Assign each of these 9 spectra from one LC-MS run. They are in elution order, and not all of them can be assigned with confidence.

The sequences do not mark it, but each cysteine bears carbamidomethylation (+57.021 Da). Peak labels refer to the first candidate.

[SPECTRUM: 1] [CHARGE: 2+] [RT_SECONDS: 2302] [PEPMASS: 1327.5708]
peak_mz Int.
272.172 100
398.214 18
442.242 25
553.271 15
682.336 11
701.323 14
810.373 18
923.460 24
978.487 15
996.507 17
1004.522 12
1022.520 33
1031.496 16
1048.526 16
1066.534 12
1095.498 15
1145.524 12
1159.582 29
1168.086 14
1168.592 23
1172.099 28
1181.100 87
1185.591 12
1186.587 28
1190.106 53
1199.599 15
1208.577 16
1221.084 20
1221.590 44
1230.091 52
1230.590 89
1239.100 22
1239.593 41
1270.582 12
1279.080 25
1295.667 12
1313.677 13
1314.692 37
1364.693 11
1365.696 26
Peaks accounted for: 272.172 y2 +PR, 553.271 b5, 810.373 b8 +GAE, 923.460 b9 +I, 1022.520 b10 +V, 1185.591 b11 +Y, 1313.677 b12 +K, 442.242 y4-H3PO4, 1004.522 b10-H2O, 1295.667 b12-H2O
Candidates:
  AKTDHGAEIVYKS(ph)PVVS(ph)GDTS(ph)PR: 50%
  AKTDHGAEIVY(ph)KS(ph)PVVSGDTS(ph)PR: 40%
Neutral mass: 2653.127 Da

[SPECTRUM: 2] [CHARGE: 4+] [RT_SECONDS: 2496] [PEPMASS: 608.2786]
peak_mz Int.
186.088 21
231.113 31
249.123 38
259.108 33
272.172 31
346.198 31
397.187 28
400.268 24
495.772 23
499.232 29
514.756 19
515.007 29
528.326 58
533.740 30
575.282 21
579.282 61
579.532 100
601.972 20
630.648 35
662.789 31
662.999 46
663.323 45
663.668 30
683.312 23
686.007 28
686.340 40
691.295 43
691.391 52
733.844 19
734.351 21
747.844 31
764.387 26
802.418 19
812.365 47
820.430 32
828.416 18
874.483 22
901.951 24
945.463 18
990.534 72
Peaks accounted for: 400.268 y3 +RPK, 528.326 y4 +Q, 691.391 y5 +Y, 346.198 y5 2+, 820.430 y6 +E, 990.534 y8 +GL, 495.772 y8 2+, 764.387 y12 2+, 828.416 y13 2+ +Q, 901.951 y14 2+ +F, 945.463 y15 2+ +S, 630.648 y15 3+, 662.999 y16 3+ +P, 802.418 y6-H2O, 259.108 b2-H2O, 249.123 a2
Candidates:
  EFS(ph)PSFQHREN(deam)GLEYQRPK: 90%
Elemental formula: C104H153N30O36P
Cleavages seen: 10 of 18
Neutral mass: 2429.085 Da
Stretches of unproven order: E1-S3, H8-N11, G12-L13, R17-K19

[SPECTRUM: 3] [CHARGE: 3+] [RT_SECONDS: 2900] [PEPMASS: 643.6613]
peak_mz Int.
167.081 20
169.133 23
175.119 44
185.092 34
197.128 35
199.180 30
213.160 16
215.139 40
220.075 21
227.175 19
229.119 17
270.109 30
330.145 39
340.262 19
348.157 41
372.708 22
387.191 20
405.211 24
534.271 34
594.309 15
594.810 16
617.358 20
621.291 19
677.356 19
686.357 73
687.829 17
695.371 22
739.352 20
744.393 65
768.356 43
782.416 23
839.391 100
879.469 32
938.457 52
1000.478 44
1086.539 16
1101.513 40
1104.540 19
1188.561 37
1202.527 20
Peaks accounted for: 617.358 y6, 1202.527 y11, 387.191 b4, 1104.540 y11-H3PO4, 270.109 b3-H2O
Candidates:
  GTEVIIITTDTS(ph)PSGTKK via the M+1 peak: 35%
  GTEVIIITTDT(ph)SPSGTKK via the M+1 peak: 10%
  GTEVIIITT(ph)DTSPSGTKK via the M+1 peak: 5%
Neutral mass: 1927.962 Da (M+1 peak)

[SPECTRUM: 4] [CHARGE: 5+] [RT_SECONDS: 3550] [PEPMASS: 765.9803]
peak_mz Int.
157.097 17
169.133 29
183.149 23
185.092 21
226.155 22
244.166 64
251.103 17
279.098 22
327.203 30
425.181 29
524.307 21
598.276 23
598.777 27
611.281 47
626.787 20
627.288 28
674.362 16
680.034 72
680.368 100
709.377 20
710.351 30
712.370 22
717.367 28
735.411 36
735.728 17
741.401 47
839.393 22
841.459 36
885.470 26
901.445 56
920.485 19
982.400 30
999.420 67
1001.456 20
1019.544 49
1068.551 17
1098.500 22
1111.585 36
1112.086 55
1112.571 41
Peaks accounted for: no assignments
Candidates: not identified
Neutral mass: 3824.865 Da

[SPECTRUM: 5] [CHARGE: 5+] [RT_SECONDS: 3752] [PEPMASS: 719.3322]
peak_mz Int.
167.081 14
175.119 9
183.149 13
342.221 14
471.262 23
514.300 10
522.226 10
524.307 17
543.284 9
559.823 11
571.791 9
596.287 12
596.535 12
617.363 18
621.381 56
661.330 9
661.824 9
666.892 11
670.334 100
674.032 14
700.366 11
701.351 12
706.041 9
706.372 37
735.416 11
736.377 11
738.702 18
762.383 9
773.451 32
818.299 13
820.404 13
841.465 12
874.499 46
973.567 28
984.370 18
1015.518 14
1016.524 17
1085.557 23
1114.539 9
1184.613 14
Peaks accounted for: 175.119 y1 +R, 524.307 y10 2+, 559.823 y11 2+ +A, 666.892 y13 2+ +TL, 735.416 y14 2+ +H, 818.299 b7, 984.370 b9-H2O, 1114.539 b11-H3PO4
Candidates:
  TPS(ph)PPEEPSPLPS(ph)PTAS(ph)PNHTLAPASPAPVRPR: 30%
  T(ph)PSPPEEPSPLPS(ph)PTAS(ph)PNHTLAPASPAPVRPR: 20%
  TPS(ph)PPEEPS(ph)PLPSPTAS(ph)PNHTLAPASPAPVRPR: 5%
  TPS(ph)PPEEPS(ph)PLPS(ph)PTASPNHTLAPASPAPVRPR: 5%
Neutral mass: 3591.625 Da

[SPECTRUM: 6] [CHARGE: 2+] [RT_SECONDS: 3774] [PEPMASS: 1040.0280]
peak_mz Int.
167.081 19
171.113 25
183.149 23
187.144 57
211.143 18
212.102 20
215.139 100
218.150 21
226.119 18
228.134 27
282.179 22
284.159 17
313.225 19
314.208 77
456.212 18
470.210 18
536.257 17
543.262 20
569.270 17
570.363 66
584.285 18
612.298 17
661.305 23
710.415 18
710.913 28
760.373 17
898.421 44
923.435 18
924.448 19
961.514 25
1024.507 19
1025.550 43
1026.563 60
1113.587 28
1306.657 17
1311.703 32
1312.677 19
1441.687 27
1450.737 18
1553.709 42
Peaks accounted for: 218.150 y2 +AK, 570.363 y6, 215.139 b2 +TL, 314.208 b3 +V, 187.144 a2, 282.179 internal PLA, 456.212 internal PTQE, 612.298 internal PTSPTQ
Candidates:
  TLVLSSS(ph)PTSPTQEPLAAAK via the M+1 peak: 35%
  TLVLSSSPTS(ph)PTQEPLAAAK via the M+1 peak: 25%
  TLVLSS(ph)SPTSPTQEPLAAAK via the M+1 peak: 5%
  TLVLS(ph)SSPTSPTQEPLAAAK via the M+1 peak: 5%
Neutral mass: 2078.041 Da (M+1 peak)

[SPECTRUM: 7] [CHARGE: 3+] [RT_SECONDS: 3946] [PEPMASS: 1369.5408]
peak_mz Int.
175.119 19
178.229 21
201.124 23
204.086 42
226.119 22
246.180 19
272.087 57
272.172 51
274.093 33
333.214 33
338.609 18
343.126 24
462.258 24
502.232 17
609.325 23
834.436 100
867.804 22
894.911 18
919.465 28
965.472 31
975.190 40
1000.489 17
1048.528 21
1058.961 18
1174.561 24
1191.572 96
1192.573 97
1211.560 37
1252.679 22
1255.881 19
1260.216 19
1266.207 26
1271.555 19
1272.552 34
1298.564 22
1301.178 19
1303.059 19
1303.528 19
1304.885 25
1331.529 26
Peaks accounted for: no assignments
Candidates: no confident match
Neutral mass: 4105.601 Da

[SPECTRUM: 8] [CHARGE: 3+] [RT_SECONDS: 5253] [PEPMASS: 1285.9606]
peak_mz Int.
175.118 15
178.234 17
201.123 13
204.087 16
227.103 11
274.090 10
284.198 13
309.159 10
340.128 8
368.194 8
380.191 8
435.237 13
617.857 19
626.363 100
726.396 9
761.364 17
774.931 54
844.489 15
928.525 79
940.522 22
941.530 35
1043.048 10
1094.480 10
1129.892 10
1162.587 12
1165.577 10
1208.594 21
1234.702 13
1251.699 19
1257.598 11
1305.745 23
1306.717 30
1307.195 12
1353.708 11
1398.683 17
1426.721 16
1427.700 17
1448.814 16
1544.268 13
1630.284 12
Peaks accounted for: 175.118 y1 +R, 844.489 y8, 1251.699 y12, 626.363 y12 2+, 726.396 y14 2+ +AE, 774.931 y15 2+ +P, 928.525 y18 2+ +PPL, 1398.683 y27 2+, 284.198 b3 +GLL, 1234.702 y12-NH3, 617.857 y12-NH3 2+, 1043.048 y20-H3PO4 2+, 1426.721 y29-H3PO4 2+, 201.123 internal LS, 227.103 internal EP
Candidates:
  GLLSQNGSFGPSPVSGGECS(ph)PPLPAEPPGRPLSATLSR via the M+2 peak: 80%
Neutral mass: 3854.860 Da (M+2 peak)

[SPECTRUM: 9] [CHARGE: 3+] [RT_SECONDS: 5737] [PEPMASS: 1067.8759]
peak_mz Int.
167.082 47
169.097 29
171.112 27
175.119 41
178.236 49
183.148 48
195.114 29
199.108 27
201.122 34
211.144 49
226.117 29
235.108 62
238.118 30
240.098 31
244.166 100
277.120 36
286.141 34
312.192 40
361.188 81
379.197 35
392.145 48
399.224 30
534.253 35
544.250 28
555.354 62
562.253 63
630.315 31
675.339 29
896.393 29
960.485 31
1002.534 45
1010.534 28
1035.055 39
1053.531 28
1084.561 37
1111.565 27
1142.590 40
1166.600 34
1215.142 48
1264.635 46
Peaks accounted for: 244.166 y2 +PK, 555.354 y5 +PLT, 1166.600 y22 2+, 171.112 b2 +GL, 286.141 b3 +D, 562.253 b5 +FE, 675.339 b6 +I, 1053.531 b10, 544.250 b5-H2O, 226.117 internal GPA, 312.192 internal TPL, 379.197 internal PPPS, 392.145 internal DFE
Candidates:
  GLDFEIPPPSPPLNLHELS(ph)GPAEGTPLTPK via the M+1 peak: 45%
  GLDFEIPPPSPPLNLHELSGPAEGT(ph)PLTPK via the M+1 peak: 30%
  GLDFEIPPPSPPLN(deam)LHELS(ph)GPAEGTPLTPK: 10%
Neutral mass: 3200.606 Da (M+1 peak)

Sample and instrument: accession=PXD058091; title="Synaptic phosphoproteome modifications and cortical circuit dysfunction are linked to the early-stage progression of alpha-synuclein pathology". The sample derives from Mus musculus. Recorded for this sample: strain: C57; material: sensorimotor cortex homogenate; treatment: alpha-synuclein preformed fibrils; time: 3 months post-injection; extract: phosphopeptide enrichment (PolyMAC). The digestion used trypsin. Run on Orbitrap Fusion Lumos, fragmented with HCD.